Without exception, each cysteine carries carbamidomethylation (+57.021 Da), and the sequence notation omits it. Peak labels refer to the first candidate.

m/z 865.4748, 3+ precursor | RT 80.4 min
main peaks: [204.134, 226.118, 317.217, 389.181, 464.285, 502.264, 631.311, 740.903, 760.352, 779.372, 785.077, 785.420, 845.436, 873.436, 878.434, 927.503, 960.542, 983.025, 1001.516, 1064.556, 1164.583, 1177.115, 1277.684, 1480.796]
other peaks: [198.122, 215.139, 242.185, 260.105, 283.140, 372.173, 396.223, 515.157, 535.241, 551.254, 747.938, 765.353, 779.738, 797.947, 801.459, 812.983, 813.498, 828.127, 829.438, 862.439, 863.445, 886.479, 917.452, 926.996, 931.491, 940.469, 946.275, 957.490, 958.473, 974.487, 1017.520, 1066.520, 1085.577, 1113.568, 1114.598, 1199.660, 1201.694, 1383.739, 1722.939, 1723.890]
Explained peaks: 204.134 y(2), 242.185 b(2), 283.140 internal-PGQ, 317.217 y(3), 372.173 internal-LEE, 389.181 internal-PQY, 396.223 internal-LPGQ, 464.285 y(4), 502.264 internal-PQYL, 535.241 internal-YLEE, 740.903 y(13) 2+, 760.352 internal-PQYLEE, 785.077 y(20) 3+, 957.490 y(8), 983.025 y(17) 2+, 1001.516 b(8), 1064.556 y(18) 2+, 1085.577 y(9), 1114.598 b(9), 1177.115 y(20) 2+, 1383.739 y(12), 1480.796 y(13)
Leading candidate: LKPQYLEELPGQLKQFSMFLGK, probability 99%
Elemental formula: C122H192N28O32S; Theoretical neutral mass: 2593.3978 Da; From protein: Glutathione S-transferase Mu 3 (GSTM3, P21266); Protein positions: 127-148; Species: Homo sapiens; Observed mass: 2593.403 Da; Order not shown by the fragments: L1-K2, P3-Q4, L6-E8, G11-L13, Q15-M18, G21-K22

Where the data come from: The sample was taken from Homo sapiens. Sample conditions: material: urine; method: MStern blot, Q Exactive, 75 min gradient, DDA. Proteins were digested with trypsin. Note that fragmentation was by HCD.